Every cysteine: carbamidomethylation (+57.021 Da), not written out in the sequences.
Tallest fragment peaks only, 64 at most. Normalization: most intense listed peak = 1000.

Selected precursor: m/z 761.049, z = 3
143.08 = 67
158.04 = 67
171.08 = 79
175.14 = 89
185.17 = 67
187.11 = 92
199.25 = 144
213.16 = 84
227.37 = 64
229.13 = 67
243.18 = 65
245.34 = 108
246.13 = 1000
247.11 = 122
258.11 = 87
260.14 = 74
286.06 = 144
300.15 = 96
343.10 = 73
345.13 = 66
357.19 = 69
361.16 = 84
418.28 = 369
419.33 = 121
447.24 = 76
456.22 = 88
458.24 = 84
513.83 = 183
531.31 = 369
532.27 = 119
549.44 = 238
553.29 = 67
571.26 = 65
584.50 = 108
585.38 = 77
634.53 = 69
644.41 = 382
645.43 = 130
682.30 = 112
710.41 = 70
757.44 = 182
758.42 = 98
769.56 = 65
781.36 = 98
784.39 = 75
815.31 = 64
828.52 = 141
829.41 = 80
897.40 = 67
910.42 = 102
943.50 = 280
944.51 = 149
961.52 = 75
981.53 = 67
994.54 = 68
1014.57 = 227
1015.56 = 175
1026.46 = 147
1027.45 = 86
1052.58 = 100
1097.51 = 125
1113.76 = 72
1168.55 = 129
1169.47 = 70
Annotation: 175.14 is y1, 246.13 is y2, 361.16 is y3, 418.28 is y4, 531.31 is y5, 644.41 is y6, 757.44 is y7, 828.52 is y8, 943.50 is y9, 1014.57 is y10, 1113.76 is y11, 213.16 is b2, 300.15 is b3, 784.39 is b7, 897.40 is b8, 1026.46 is b9, 1097.51 is b10, 1168.55 is b11, 634.53 is b12^2, 158.04 is y1-17, 229.13 is y2-17, 343.10 is y3-18, 571.26 is b6-98, 185.17 is a2, 419.33 is y4 iso1, 532.27 is y5 iso1, 645.43 is y6 iso1, 758.42 is y7 iso1, 829.41 is y8 iso1, 944.51 is y9 iso1, 1015.56 is y10 iso1, 1027.45 is b9 iso1, 1169.47 is b11 iso1
Putative peptide: VLST[Phospho]STDLEAAVADALLLGDAR, 0.35; or VLSTS[Phospho]TDLEAAVADALLLGDAR, 0.30; or VLSTST[Phospho]DLEAAVADALLLGDAR, 0.25; or VLS[Phospho]TSTDLEAAVADALLLGDAR, 0.05
The doubt is over which residue is modified.
Organism: Rattus norvegicus
Precursor neutral mass: 2280.125 Da

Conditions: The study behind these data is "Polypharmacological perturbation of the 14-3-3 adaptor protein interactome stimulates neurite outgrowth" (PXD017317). This sample is of Rattus norvegicus origin. Sample conditions: material: cortical neuron lysate; time: 7 days in vitro; extract: GST-14-3-3 epsilon pull-down. Peptides were generated by digestion with trypsin. Instrument used: Orbitrap Fusion. Fragment tolerance: 0.5 m/z.